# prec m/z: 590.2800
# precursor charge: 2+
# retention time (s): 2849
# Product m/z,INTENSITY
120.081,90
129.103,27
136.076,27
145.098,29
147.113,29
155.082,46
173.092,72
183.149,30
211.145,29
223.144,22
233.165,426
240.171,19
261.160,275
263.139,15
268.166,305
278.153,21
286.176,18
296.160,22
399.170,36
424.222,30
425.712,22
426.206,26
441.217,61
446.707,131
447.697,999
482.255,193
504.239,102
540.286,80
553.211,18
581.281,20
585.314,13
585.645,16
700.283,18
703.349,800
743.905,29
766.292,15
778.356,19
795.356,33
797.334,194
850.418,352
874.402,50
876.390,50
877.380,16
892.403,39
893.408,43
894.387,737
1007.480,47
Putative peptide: ATLPPFMC[Carbamidomethyl]N[Deamidated]K, high
Elemental formula: C52H82N12O15S2; Explained intensity: 50%; Protein: Protein SSX2 (SSX2, Q16385); Species: Homo sapiens; Order taken from the database: A1-T2, M7-N9
Annotated peaks: 120.081 = Imm-F, 129.103 = y1-18, 145.098 = a2, 147.113 = y1, 155.082 = b2-18, 173.092 = b2, 183.149 = int LP-28, 211.145 = int LP, 268.166 = b3-18, 286.176 = b3, 399.170 = y6^2, 447.697 = y7^2, 504.239 = y8^2, 553.211 = y4, 581.281 = prec-18^2, 700.283 = y5, 797.334 = y6, 894.387 = y7, 1007.480 = y8

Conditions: The specimen is from Homo sapiens. The sample was digested using trypsin. Peptide fragmentation: HCD.